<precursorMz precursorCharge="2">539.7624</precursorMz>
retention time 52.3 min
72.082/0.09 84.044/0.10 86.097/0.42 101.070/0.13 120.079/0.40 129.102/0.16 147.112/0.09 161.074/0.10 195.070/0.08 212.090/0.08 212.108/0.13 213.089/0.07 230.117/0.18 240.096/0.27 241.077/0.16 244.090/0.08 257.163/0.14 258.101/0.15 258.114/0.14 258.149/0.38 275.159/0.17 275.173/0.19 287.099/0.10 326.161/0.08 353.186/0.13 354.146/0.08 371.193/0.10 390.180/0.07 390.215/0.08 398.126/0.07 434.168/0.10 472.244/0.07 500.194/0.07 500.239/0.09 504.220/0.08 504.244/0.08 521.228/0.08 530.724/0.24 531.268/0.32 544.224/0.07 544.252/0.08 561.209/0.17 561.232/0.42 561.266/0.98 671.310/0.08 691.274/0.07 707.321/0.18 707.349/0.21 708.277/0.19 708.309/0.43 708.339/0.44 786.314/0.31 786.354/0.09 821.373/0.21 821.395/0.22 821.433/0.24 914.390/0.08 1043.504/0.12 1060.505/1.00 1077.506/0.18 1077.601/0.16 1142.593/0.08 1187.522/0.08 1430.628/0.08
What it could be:
#1 QELFGNDQK	0.99
Chemical formula: C46H71N13O17; Theoretical neutral mass: 1077.5091 Da; Precursor error: +1.1 ppm; Share of listed intensity explained: 46%; Cleavages seen: 6 of 8; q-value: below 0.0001; Stretches of unproven order: Q1-E2, N6-D7
Assigned peaks:
147.112 → y1
275.173 → y2
504.244 → y4
561.266 → y5
708.339 → y6
821.433 → y7
258.114 → b2
371.193 → b3
129.102 → y1-H2O
257.163 → y2-H2O
258.149 → y2-NH3
544.224 → y5-NH3
240.096 → b2-H2O
241.077 → b2-NH3
353.186 → b3-H2O
500.239 → b4-H2O
671.310 → b6-H2O
786.354 → b7-H2O
914.390 → b8-H2O
101.070 → a1
230.117 → a2
244.090 → internal DQ
287.099 → internal GND
434.168 → internal FGND
84.044 → E-H2O immonium
86.097 → L/I immonium
120.079 → F immonium

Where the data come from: Sample conditions: organism: Lactobacillus reuteri; strain: ATCC 23272; material: cell pellet; time: 60 h growth; medium: MRS broth, anaerobic. Digestion enzyme: trypsin. Data were collected on TripleTOF 5600.